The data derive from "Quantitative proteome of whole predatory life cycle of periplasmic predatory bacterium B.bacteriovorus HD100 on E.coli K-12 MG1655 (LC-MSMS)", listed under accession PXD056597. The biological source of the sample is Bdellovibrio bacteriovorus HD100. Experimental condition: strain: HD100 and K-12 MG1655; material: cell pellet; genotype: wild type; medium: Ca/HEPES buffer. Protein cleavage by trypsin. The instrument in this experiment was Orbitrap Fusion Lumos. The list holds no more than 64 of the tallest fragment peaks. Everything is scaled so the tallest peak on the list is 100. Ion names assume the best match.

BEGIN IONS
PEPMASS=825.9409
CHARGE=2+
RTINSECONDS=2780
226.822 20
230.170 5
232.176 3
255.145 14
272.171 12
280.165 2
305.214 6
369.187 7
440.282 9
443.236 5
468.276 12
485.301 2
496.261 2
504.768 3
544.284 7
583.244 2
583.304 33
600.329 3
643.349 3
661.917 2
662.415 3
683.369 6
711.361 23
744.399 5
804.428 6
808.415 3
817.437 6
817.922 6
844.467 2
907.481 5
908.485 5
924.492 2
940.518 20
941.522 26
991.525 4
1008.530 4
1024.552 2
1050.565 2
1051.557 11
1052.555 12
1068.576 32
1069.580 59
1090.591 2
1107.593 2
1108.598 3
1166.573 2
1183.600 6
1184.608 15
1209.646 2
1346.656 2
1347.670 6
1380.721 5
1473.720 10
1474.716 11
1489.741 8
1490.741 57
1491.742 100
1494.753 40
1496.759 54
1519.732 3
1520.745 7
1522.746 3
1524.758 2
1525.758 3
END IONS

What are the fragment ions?
y2 at 272.171, y4 at 443.236, y5 at 544.284, y6 at 643.349, y7 at 744.399, y9 at 940.518, y10 at 1068.576, y11 at 1183.600, b1 at 468.276, b2 at 583.304, b3 at 711.361, b4 at 808.415, b5 at 907.481, b6 at 1008.530, b7 at 1107.593, y2-NH3 at 255.145, y3-NH3 at 369.187, y10-H2O at 1050.565, y10-NH3 at 1051.557, y11-NH3 at 1166.573, a1 at 440.282, a3 at 683.369, whole tag at 305.214, b5 M+1 at 908.485, y10-NH3 M+1 at 1052.555, b7 M+1 at 1108.598

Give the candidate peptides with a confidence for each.
[TMTpro]-YDQPVTVTGNPR 0.99